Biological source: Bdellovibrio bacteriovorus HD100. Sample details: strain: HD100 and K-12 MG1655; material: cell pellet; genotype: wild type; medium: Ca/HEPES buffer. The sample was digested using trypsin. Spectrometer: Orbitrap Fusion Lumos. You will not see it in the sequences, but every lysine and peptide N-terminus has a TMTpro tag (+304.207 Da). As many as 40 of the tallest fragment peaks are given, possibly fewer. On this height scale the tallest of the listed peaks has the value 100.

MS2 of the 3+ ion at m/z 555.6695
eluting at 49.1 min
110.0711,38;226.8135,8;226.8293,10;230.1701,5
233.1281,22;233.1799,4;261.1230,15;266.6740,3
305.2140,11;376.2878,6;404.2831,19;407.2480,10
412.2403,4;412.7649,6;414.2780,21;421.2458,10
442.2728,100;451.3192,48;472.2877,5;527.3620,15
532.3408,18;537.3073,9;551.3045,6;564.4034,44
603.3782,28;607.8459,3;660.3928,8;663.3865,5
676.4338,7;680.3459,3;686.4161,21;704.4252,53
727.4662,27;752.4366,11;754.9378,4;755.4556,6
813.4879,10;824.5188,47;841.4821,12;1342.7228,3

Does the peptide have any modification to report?
No, nothing to report.

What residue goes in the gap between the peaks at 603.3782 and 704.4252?
The difference is 101.0470, which corresponds to threonine (T), residue mass 101.0477.

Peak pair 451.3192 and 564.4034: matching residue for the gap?
The gap is 113.0842, which matches leucine or isoleucine (L/I), residue mass 113.0841.

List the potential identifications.
VQATHPYIK, probability 0.99

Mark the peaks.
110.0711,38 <H immonium>;226.8135,8 <none>;226.8293,10 <none>;230.1701,5 <none>
233.1281,22 <internal PY-CO>;233.1799,4 <none>;261.1230,15 <internal PY>;266.6740,3 <none>
305.2140,11 <tag ion>;376.2878,6 <a1+>;404.2831,19 <b1+>;407.2480,10 <none>
412.2403,4 <b5-H2O++>;412.7649,6 <y4++>;414.2780,21 <none>;421.2458,10 <b5++>
442.2728,100 <none>;451.3192,48 <y1+>;472.2877,5 <none>;527.3620,15 <none>
532.3408,18 <b2+>;537.3073,9 <none>;551.3045,6 <b7++>;564.4034,44 <y2+>
603.3782,28 <b3+>;607.8459,3 <b8++>;660.3928,8 <none>;663.3865,5 <none>
676.4338,7 <a4+>;680.3459,3 <none>;686.4161,21 <b4-H2O+>;704.4252,53 <b4+>
727.4662,27 <y3+>;752.4366,11 <none>;754.9378,4 <none>;755.4556,6 <none>
813.4879,10 <a5+>;824.5188,47 <y4+>;841.4821,12 <b5+>;1342.7228,3 <none>

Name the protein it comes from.
NlpC/P60 domain-containing protein (Bd2062, Q6MLE9), residues 249 to 257.

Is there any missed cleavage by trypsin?
No, none.

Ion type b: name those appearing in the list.
b1, b2, b3, b4, b5, b7 and b8.